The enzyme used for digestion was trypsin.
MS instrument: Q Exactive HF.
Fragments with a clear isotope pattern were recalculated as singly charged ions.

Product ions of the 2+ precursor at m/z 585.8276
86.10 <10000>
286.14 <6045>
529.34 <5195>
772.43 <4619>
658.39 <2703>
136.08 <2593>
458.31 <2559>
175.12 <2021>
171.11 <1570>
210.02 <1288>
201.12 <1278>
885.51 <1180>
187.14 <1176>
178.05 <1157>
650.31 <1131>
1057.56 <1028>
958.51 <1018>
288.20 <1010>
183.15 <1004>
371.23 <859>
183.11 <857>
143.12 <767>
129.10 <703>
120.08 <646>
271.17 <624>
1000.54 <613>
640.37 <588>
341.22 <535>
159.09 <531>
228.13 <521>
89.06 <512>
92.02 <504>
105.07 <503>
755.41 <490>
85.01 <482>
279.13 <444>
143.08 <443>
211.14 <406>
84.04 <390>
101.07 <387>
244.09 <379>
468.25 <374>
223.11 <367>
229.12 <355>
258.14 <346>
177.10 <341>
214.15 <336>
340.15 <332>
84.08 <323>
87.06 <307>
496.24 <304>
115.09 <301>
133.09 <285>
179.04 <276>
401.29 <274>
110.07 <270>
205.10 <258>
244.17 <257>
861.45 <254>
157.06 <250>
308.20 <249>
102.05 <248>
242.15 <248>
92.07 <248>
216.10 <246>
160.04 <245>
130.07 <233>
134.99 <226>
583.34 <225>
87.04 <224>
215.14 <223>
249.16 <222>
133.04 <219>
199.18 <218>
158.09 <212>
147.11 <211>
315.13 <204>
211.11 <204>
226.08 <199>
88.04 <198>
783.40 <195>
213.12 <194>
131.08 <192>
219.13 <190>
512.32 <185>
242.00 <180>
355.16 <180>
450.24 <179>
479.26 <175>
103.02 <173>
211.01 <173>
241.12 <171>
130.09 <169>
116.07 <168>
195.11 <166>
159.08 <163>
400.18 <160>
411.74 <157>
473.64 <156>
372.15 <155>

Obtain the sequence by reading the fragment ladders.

A precursor at m/z 585.8276 with charge 2+ means a neutral mass of 1169.641 Da.

From the C-terminus, the y series, with water plus one proton (19.018) as its origin:
y1 175.12: +156.10 = R
y2 288.20: +113.08 = L/I
y3 401.29: +113.09 = L/I
y4 458.31: +57.02 = G
y5 529.34: +71.03 = A
y6 658.39: +129.05 = E
y7 772.43: +114.04 = N
y8 885.51: +113.08 = L/I
y9 1000.54: +115.03 = D
y10 1057.56: +57.02 = G
Step from the final y ion to the whole peptide (MH+): 113.09 = L/I

Take a proton (1.007) as the start and read the b series from the N-terminus:
b2 171.11: +170.10 = possibly A + V, or G + L/I
b3 286.14: +115.03 = D

Sequence matched: LGDLNEAGILR (theoretical mass 1169.640 Da). These steps cannot tell L from I.

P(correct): 0.99
Peak assignments: immonium E-H2O (84.04); immonium L/I (86.10); immonium N (87.06); immonium D (88.04); immonium E (102.05); a2 (143.12); y1-NH3 (158.09); b2 (171.11); y1 (175.12); int. DL-CO (201.12); int. NE-CO (216.10); int. NE-H2O (226.08); int. LN (228.13); int. DL (229.12); int. AGI (242.15); int. NE (244.09); a3 (258.14); y2-NH3 (271.17); b3 (286.14); y2 (288.20); int. NEA (315.13); int. NEAG (372.15); int. GDLN (400.18); y3 (401.29); y4 (458.31); b5-NH3 (496.24); y5-NH3 (512.32); y5 (529.34); y6-H2O (640.37); y6 (658.39); y7-NH3 (755.41); y7 (772.43); y8 (885.51); y9 (1000.54); y10 (1057.56)